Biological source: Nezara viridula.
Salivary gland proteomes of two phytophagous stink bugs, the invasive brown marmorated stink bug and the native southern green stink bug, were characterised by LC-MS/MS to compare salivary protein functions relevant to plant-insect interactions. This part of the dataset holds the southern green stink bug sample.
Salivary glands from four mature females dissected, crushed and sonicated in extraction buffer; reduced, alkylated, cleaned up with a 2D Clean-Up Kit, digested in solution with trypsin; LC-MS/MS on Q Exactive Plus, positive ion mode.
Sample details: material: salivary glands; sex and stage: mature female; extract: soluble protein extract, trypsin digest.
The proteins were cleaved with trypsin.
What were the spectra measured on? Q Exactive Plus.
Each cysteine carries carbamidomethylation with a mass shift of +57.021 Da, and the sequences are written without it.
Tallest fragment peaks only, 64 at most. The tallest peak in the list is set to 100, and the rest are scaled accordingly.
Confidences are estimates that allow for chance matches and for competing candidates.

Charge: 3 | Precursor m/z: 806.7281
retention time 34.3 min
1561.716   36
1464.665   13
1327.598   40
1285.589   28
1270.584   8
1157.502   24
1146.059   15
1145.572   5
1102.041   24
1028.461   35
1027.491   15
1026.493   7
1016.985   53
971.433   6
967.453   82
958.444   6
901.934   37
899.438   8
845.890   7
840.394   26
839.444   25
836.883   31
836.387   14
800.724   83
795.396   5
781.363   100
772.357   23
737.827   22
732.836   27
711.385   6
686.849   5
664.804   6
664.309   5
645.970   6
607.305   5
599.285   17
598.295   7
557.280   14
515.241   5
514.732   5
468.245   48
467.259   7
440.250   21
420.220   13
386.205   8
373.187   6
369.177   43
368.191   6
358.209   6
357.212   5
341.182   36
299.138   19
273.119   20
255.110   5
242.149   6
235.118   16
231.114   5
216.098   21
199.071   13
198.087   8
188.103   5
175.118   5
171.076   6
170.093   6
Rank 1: QSGLVMLQPHGLEGMGPEHSSAR (prob. 0.99)
Modifications: none
Chemical formula: C101H164N32O33S2
Precursor mass error: +1.8 ppm
Bond coverage: 16 of 22
Protein match: 2-oxoglutarate dehydrogenase complex component E1 (NEZAVI_LOCUS188, A0A9P0DYT7)
Precursor neutral mass: 2417.162 Da
Fragment assignments:
- 175.118: y1
- 420.220: y4
- 557.280: y5
- 840.394: y8
- 971.433: y9
- 1028.461: y10
- 514.732: y10^2
- 1157.502: y11
- 1270.584: y12
- 1327.598: y13
- 664.309: y13^2
- 1464.665: y14
- 732.836: y14^2
- 1561.716: y15
- 781.363: y15^2
- 901.934: y17^2
- 967.453: y18^2
- 1016.985: y19^2
- 1102.041: y21^2
- 216.098: b2
- 273.119: b3
- 386.205: b4
- 772.357: y15-18^2
- 836.387: y16-18^2
- 836.883: y16-17^2
- 958.444: y18-18^2
- 198.087: b2-18
- 199.071: b2-17
- 255.110: b3-18
- 368.191: b4-18
- 369.177: b4-17
- 467.259: b5-18
- 468.245: b5-17
- 599.285: b6-17
- 711.385: b7-18
- 839.444: b8-18
- 686.849: b13-18^2
- 188.103: a2
- 358.209: a4
- 800.724: precursor-18^3
- 231.114: VM internal
- 235.118: PH internal
- 242.149: LQ internal
- 357.212: SGLV internal